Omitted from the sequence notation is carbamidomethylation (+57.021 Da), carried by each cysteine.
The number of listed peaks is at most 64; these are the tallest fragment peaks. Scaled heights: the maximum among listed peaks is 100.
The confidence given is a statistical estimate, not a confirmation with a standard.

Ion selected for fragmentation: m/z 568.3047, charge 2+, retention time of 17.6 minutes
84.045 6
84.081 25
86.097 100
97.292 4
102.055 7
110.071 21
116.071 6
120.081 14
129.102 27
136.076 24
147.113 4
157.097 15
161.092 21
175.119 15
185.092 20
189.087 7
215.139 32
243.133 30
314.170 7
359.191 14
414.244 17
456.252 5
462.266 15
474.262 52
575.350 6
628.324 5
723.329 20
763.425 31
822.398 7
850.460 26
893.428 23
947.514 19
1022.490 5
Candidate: TSPSSTLTVSR - 90%
Error: +6.0 ppm; Protein: M23 family peptidoglycan-specific endopeptidase LdpD (ldpD, A0A0H3CBH6); Organism: Caulobacter vibrioides; Stretches of unproven order: T1-S2, S5-T6, T8-S10
Peak annotations: {"imm L/I": 86.097, "y9++": 474.262, "int TL": 215.139, "y7+": 763.425, "y8+": 850.460, "a2+": 161.092, "int SP": 185.092, "y9+": 947.514, "y4+": 462.266, "y1+": 175.119, "int SP-CO": 157.097, "b2+": 189.087, "y5+": 575.350}
Further peaks fit a co-eluting peptide: IEAVYNSPDK (2+), giving y1+ 147.113, b2+ 243.133, b3+ 314.170, y3+ 359.191, y6+ 723.329, y7+ 822.398

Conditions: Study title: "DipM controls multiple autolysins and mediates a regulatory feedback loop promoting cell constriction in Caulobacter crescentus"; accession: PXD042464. The biological source of the sample is Caulobacter vibrioides. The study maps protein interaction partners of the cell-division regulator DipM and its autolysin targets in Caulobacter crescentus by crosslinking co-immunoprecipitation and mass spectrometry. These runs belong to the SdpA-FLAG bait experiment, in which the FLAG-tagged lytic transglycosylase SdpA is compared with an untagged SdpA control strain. Sample conditions: strain: NA1000 derivative; material: cells; extract: anti-FLAG co-immunoprecipitation after formaldehyde crosslinking. Peptides were produced with trypsin as the protease. Mass spectrometer Q Exactive Plus, fragmentation HCD.